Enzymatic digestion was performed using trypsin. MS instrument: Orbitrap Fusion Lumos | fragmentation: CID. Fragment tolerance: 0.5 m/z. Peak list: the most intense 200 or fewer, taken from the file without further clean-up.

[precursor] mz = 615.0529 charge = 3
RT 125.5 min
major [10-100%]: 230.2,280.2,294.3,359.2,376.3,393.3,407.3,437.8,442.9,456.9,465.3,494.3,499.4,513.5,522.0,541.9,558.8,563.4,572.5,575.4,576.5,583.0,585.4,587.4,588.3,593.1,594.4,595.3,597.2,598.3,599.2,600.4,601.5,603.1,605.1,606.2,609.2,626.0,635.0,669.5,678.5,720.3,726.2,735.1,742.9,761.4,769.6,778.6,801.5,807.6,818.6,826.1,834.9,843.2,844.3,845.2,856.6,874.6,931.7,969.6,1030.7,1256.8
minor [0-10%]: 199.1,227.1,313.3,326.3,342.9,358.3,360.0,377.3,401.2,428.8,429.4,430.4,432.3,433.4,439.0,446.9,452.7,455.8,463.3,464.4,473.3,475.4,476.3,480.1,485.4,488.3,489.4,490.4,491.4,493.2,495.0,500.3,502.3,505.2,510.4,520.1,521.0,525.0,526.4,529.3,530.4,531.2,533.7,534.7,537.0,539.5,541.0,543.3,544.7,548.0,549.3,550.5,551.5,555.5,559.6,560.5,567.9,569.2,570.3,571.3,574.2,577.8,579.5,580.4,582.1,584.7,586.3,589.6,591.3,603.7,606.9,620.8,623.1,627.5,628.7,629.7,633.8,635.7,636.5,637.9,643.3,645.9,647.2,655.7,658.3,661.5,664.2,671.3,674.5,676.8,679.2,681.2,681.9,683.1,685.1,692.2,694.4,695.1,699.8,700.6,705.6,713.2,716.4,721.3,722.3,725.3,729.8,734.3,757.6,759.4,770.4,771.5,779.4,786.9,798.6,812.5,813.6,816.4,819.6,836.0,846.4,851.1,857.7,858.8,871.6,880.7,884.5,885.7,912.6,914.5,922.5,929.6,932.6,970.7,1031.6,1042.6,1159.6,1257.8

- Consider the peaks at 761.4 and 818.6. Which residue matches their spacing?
  A residue mass of 57.0, that of glycine (G), matches the observed gap of 57.2.

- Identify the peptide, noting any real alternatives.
  [TMT6plex]-K[TMT6plex]PEVIGSVSLSLR (99%)

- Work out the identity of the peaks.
  y_5 (575.4) | y_6 (674.5) | y_7 (761.4) | y_8 (818.6) | y_9 (931.7) | y_10 (1030.7) | y_12 (1256.8) | b_1 (587.4) | b_1++ (294.3) | b_3++ (407.3) | b_4 (912.6) | b_4++ (456.9) | b_5++ (513.5) | b_6++ (541.9) | b_7++ (585.4) | b_8++ (635.0) | b_9++ (678.5) | b_10++ (735.1) | b_11++ (778.6) | b_8-H2O++ (626.0) | b_9-H2O++ (669.5) | b_10-H2O++ (726.2) | b_11-H2O++ (769.6) | b_12-H2O++ (826.1) | precursor-H2O+++ (609.2) | b_1 13C (588.3) | y_8 13C (819.6) | y_9 13C (932.6) | y_10 13C (1031.6) | y_12 13C (1257.8)